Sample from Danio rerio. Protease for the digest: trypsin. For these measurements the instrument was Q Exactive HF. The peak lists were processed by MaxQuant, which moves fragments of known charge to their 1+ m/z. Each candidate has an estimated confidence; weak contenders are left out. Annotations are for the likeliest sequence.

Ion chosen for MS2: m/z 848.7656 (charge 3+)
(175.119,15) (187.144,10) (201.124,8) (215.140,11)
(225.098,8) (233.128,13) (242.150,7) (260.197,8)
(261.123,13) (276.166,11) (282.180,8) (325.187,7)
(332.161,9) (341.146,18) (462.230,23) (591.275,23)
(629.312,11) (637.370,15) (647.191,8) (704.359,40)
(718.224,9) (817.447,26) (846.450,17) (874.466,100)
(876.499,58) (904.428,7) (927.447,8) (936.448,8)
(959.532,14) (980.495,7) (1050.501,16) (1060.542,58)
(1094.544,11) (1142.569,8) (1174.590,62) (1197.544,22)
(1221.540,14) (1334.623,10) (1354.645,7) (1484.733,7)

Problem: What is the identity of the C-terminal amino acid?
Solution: Arginine (R)

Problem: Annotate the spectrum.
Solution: y1 at 175.119, internal LT-CO at 187.144, internal LT at 215.140, a2 at 233.128, b2 at 261.123, y2 at 276.166, internal PAL at 282.180, b3 at 332.161, internal PEN at 341.146, y4 at 462.230, y5 at 591.275, b11++ at 629.312, y6 at 704.359, y7 at 817.447, y8 at 874.466, y16-NH3++ at 927.447, y9 at 1060.542, b10 at 1142.569, y10 at 1174.590, b13 at 1484.733

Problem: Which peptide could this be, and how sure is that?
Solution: {"YPALTKPENQDINWGLLEGETR": 0.99}

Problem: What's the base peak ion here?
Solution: The ion y8 gives the peak at m/z 874.466; it corresponds to the last 8 residues (GLLEGETR), charge 1+.

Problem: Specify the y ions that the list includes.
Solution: y1, y2, y4, y5, y6, y7, y8, y9 and y10.

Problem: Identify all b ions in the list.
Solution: b2, b3, b10, b11 and b13.

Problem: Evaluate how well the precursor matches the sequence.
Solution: The m/z calculates to 848.7625, so the error is +3.7 ppm.